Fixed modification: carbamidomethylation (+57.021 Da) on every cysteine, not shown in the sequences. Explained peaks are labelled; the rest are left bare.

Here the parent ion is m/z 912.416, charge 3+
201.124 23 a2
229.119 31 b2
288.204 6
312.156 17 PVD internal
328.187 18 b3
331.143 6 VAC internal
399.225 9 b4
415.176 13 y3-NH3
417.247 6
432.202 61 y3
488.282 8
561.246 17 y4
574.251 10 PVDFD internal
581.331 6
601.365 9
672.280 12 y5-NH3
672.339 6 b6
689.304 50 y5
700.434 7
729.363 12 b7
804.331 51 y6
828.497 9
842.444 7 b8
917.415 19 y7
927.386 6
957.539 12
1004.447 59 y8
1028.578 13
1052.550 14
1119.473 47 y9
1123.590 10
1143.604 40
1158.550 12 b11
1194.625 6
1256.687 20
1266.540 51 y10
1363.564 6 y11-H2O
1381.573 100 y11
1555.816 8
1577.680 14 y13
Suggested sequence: DLVACIGISDNPVDFDSLDQEPCR - 0.99
Monoisotopic mass: 2734.2214 Da
Intensity explained: 78%
Bond coverage: 16 of 23
Measured neutral mass: 2734.226 Da
Stretches of unproven order: D1-L2, C5-I6, S9-N11, P12-V13, P22-R24
Apparently also in the isolation window: APVAGSIHFTAAAGTQIDAEQVLAEIR (3+, m/z 912.82): y2 288.204, y3 417.247, y4 488.282, y5 601.365, y6 700.434, y7 828.497, y8 957.539, y9 1028.578, b11 1052.550, b12 1123.590, y10 1143.604, b13 1194.625, y11 1256.687

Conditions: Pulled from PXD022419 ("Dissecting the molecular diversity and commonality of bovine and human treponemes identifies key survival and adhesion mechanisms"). Recorded for this sample: organism: Treponema phagedenis; material: cell pellet. Cleavage enzyme: trypsin. The instrument was Q Exactive.